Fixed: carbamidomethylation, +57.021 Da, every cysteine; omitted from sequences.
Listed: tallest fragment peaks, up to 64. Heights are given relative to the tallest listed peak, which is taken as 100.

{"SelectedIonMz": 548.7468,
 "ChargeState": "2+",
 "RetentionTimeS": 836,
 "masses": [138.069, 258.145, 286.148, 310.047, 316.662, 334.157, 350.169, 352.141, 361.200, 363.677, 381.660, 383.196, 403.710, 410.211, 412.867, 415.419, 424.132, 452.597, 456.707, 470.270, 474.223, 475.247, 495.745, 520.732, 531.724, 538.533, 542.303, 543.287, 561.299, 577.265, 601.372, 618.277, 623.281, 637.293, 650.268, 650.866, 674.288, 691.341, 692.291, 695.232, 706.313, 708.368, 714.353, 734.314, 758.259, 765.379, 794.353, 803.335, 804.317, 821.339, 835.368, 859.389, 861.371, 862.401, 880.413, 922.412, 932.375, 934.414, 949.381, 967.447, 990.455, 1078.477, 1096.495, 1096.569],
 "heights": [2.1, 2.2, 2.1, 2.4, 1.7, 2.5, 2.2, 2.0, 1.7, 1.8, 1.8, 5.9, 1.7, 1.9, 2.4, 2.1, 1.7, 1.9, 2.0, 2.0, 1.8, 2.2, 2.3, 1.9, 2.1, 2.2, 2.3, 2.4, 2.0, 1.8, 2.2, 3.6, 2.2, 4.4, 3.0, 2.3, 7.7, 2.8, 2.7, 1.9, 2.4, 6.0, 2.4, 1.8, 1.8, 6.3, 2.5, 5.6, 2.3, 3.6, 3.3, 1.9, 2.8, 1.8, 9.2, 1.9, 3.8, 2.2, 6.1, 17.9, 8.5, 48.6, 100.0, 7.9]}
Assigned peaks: y4 (561.299) | y5 (708.368) | y6 (765.379) | y6²⁺ (383.196) | y7 (880.413) | y8 (967.447) | b6 (692.291) | b7 (821.339) | y2-H2O (258.145) | y4-H2O (543.287) | y5-NH3 (691.341) | y7-H2O (862.401) | b6-H2O (674.288) | b7-H2O (803.335) | b7-NH3 (804.317) | b8-H2O (932.375) | int GFR (361.200)
Call: ESDGFREEK (99%)
Molecular formula: C45H69N13O19 | Calculated mass: 1095.4833 Da | Precursor mass error: -3.8 ppm | Backbone bonds with an ion: 7 of 8 | Residues the ladder does not order: E8-K9

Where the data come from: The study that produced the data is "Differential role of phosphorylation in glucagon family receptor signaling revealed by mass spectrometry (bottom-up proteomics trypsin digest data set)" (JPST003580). Taxon: Homo sapiens. Digestion enzyme: trypsin.